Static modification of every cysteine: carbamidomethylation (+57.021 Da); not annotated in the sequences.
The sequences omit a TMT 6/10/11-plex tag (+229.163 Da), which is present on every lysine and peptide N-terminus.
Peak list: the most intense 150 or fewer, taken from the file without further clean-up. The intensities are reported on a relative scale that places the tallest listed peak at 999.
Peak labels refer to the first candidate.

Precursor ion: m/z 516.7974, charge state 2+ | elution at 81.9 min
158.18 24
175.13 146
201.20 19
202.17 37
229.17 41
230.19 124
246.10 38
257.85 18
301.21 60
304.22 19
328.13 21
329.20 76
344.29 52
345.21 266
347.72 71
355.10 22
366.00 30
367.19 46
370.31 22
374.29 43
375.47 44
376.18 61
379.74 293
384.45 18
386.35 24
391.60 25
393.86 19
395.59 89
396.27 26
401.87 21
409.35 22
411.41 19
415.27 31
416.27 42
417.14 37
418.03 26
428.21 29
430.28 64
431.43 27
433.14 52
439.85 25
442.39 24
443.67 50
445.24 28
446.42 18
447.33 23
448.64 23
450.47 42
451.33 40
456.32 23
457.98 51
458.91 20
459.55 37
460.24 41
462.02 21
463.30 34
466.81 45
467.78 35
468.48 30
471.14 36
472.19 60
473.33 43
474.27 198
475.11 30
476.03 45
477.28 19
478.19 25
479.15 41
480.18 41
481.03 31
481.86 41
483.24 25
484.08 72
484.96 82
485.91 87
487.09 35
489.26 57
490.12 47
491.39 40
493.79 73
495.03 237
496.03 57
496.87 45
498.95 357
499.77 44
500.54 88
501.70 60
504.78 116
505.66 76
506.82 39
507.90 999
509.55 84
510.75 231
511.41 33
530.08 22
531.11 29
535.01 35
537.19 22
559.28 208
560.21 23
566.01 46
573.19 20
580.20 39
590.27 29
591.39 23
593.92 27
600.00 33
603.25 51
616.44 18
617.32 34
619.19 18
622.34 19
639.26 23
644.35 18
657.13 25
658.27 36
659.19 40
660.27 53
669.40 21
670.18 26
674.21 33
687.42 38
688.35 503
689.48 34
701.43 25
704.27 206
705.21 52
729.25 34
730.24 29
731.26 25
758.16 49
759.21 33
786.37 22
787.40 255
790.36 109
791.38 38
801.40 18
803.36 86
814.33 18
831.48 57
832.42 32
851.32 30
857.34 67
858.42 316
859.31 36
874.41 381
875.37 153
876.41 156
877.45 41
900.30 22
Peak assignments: 507.90 is p-H2O++, 688.35 is b4, 858.42 is b6, 345.21 is y3, 787.40 is b5, 559.28 is b3, 704.27 is y6, 474.27 is y4, 175.13 is y1, 329.20 is b1, 430.28 is b2, 301.21 is a1, 705.21 is y6 13C, 603.25 is y5, 246.10 is y2, 859.31 is b6 13C, 689.48 is b4 13C, 475.11 is y4 13C, 560.21 is b3 13C
Likeliest peptide: VTEEVAR
Confidence: near certain, 99%
Formula: C41[13C]4H78N11[15N]O15; Calculated mass: 1031.5814 Da; Share of listed intensity explained: 35%; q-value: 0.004; Termini: one end was not made by the enzyme

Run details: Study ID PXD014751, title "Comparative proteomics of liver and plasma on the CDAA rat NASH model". Species of origin: Rattus norvegicus. Sample conditions: strain: Han Wistar (RjHan:WI); time: 12 weeks on diet; diet: CDAA and CSAA animals mixed in one TMT plex. Protein cleavage by trypsin. Precursors were fragmented using CID; instrument: Orbitrap Fusion Lumos. Fragment m/z values are accurate only to about 0.5.